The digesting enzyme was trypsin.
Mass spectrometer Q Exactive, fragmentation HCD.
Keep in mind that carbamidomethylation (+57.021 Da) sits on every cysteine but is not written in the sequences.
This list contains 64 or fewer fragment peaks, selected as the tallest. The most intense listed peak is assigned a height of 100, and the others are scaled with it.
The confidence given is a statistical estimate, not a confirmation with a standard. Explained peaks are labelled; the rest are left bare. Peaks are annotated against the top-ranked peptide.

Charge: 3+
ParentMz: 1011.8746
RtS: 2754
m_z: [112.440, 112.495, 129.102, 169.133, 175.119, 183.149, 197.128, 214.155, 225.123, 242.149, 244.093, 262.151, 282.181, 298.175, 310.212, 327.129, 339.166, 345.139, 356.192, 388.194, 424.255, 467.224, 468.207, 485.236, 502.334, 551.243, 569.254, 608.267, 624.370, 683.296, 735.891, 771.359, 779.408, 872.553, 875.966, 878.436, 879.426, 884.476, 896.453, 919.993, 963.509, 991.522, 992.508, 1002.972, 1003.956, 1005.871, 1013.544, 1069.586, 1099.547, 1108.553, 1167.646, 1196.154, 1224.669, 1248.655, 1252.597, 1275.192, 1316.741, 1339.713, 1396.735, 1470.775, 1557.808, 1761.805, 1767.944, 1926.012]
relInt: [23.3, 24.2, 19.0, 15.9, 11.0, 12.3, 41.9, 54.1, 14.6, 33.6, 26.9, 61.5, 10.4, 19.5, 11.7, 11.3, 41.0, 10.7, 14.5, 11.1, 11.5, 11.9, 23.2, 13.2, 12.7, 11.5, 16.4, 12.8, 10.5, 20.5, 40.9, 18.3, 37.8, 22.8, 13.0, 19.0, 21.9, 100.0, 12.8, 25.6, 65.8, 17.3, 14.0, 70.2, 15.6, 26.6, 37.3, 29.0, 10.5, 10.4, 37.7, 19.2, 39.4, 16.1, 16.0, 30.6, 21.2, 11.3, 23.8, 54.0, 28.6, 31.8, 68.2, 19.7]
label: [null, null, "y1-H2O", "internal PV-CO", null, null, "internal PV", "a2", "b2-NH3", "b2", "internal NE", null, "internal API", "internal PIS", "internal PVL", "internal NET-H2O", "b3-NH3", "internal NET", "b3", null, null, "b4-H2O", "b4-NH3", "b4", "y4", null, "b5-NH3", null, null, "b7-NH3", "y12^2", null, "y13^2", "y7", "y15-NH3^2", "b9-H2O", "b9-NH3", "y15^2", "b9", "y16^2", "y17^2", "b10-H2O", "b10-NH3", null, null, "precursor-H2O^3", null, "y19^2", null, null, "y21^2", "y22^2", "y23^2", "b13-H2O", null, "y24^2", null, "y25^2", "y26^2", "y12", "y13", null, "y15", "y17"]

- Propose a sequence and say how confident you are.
  QLNETGGPVLVSAPISPEEQDKLENKLK (0.99)

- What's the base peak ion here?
  It is y15^2 at m/z 884.476: the last 15 residues (PISPEEQDKLENKLK), charge 2+.